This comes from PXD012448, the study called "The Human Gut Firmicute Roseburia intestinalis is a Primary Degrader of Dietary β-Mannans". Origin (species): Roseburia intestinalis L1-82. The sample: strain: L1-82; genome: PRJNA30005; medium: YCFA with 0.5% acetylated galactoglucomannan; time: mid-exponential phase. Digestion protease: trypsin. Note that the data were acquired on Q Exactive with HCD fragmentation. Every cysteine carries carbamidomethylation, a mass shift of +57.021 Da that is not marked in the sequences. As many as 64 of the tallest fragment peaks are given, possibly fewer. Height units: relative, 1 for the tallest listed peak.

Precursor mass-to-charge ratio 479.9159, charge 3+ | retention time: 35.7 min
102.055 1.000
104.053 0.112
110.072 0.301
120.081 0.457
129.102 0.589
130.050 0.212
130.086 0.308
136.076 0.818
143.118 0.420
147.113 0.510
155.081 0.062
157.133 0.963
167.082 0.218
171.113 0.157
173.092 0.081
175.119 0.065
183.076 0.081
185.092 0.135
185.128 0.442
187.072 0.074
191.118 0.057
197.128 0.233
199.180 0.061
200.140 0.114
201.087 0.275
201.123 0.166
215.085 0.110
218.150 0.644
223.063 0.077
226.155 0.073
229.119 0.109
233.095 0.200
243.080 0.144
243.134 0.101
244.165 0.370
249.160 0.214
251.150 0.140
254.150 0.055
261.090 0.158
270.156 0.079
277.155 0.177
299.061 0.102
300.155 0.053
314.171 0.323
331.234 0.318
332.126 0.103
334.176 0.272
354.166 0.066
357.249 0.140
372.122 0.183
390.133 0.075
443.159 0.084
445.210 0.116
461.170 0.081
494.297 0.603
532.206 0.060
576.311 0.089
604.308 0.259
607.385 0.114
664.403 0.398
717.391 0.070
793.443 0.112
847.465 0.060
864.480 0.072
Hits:
1. AIEMEAEGIYLAK 0.99
Elemental formula: C64H104N14O21S
Precursor error: +2.6 ppm
Backbone bonds with an ion: 11 of 12
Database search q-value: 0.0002
Protein: Uridylate kinase (pyrH, C7GFX5)
Protein's organism: Roseburia intestinalis
Precursor neutral mass: 1436.726 Da
Stretches of unproven order: A1-I2
Annotated peaks: 102.06 is imm E, 157.13 is a2, 136.08 is imm Y, 218.15 is y2, 494.30 is y4, 129.10 is y1-H2O, 147.11 is y1, 185.13 is b2, 143.12 is int. GI-CO, 664.40 is y6, 314.17 is b3, 331.23 is y3, 130.09 is y1-NH3, 201.09 is int. EA, 334.18 is int. GIY, 249.16 is int. IY-CO, 233.10 is int. EM-CO, 372.12 is int. EME-H2O, 277.16 is int. IY, 201.12 is y2-NH3, 261.09 is int. EM, 171.11 is int. GI, 243.08 is int. EM-H2O, 445.21 is b4, 200.14 is y2-H2O, 607.39 is y5, 104.05 is imm M, 793.44 is y7, 332.13 is int. MEA, 243.13 is int. IE, 461.17 is int. EMEA, 183.08 is int. EA-H2O, 173.09 is int. EA-CO, 390.13 is int. EME, 187.07 is int. EG, 864.48 is y8, 300.16 is int. EGI